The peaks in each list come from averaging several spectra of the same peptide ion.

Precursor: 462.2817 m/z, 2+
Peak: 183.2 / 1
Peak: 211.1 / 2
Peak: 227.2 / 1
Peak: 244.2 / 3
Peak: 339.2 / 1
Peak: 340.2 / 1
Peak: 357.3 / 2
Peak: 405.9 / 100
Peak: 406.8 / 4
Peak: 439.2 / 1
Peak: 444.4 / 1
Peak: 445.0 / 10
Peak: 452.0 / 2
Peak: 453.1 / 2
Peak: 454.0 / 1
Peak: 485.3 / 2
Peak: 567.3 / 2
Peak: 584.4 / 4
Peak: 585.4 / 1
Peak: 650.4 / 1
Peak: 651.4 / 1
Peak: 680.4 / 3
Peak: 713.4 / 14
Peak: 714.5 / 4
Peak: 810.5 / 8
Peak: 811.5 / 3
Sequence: IPEVQLPK
Chance of being right: 0.50
Also possible: LPEVQLPK (0.50)
Fragment annotation (top candidate):
b(2)	211.1
y(2)	244.2
y(3)	357.3
y(7)(2+)	405.9
y(5)	584.4
y(5) 13C	585.4
b(6)	680.4
y(6)	713.4
y(6) 13C	714.5
y(7)	810.5
y(7) 13C	811.5

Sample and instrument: Species of origin: Rattus norvegicus. Precursor fragmentation: CID. Fragments were measured at unit resolution, so match them within 0.5 m/z.